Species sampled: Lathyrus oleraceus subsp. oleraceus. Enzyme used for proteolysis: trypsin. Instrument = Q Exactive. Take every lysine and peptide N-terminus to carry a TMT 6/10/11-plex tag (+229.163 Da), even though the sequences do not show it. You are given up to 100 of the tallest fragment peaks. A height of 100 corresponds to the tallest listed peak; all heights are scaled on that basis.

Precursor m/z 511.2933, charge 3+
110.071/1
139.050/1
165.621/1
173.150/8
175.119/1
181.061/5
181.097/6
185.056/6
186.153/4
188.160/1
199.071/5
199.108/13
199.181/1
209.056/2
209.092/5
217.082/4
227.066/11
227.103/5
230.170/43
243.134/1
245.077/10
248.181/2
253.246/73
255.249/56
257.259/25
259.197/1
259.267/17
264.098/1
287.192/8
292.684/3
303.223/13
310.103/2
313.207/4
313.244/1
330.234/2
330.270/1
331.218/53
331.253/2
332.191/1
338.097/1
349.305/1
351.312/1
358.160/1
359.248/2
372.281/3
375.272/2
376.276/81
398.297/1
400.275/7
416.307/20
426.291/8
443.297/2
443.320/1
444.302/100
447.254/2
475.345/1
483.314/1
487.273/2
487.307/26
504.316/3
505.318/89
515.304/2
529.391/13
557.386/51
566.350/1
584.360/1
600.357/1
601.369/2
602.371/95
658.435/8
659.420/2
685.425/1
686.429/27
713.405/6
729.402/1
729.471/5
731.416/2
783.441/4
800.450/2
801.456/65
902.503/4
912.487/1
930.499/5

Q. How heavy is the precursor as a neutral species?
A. The neutral mass is 1530.858 Da, from (m/z − 1.00728) × 3.

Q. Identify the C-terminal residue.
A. Lysine, i.e. K.

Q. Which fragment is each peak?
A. b2 444.30; y3 602.37; y2 505.32; y1 376.28; b5 801.46; b1 331.22; b3 557.39; cleaved tag 230.17; b4 686.43; y2-H2O 487.31; a2 416.31; int(EP-CO) 199.11; a3 529.39; a1 303.22; int(ED-H2O) 227.07; int(ED) 245.08; b2-H2O 426.29; a4 658.44; y4-H2O 713.41; b6 930.50; int(EP) 227.10; int(EP-H2O) 209.09; a6 902.50; b5-H2O 783.44; int(ED-CO) 217.08; y3-H2O++ 292.68; y1-NH3 359.25; y4 731.42; int(IED) 358.16; b6-H2O 912.49; y3-H2O 584.36; int(IE) 243.13

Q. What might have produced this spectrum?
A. TLIEDEPEK
ID confidence: high

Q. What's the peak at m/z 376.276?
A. m/z 376.276 is y1: the last residue (K), charge 1+.

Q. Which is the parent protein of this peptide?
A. 60S ribosomal protein L5-B (KIW84_050863, A0A9D4WMG0, Pisum sativum), residues 262 to 270 (shared; other genes: 3).

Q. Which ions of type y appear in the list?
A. y1, y2, y3 and y4.